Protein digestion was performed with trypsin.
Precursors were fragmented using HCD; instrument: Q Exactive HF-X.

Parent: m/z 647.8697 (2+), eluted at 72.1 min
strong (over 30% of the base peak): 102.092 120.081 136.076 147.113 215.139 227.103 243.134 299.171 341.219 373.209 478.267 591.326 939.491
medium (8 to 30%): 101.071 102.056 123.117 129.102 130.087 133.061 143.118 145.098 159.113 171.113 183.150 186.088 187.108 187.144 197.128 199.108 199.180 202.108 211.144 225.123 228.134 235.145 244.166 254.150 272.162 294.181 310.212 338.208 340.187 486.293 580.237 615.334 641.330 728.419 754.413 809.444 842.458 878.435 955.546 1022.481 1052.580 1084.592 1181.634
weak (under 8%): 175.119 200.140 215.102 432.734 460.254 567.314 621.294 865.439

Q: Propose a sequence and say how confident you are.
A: LPELNIELPEK
Reliability: high, 99%
Lower-ranked matches: none

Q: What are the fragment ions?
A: [(591.326, "y10²⁺"), (373.209, "y3"), (341.219, "internal LNI"), (147.113, "y1"), (1084.592, "y9"), (340.187, "b3"), (183.150, "a2"), (211.144, "b2"), (955.546, "y8"), (129.102, "y1-H2O"), (842.458, "y7"), (486.293, "y4"), (130.087, "y1-NH3"), (102.056, "immonium E"), (615.334, "y5"), (809.444, "b7"), (1181.634, "y10"), (728.419, "y6"), (567.314, "b5")]
Apparently also in the isolation window: ELIGQLYPSFK (2+), giving b2 243.134, y2 294.181, y4 478.267, y5 641.330, y6 754.413, y8 939.491, y9 1052.580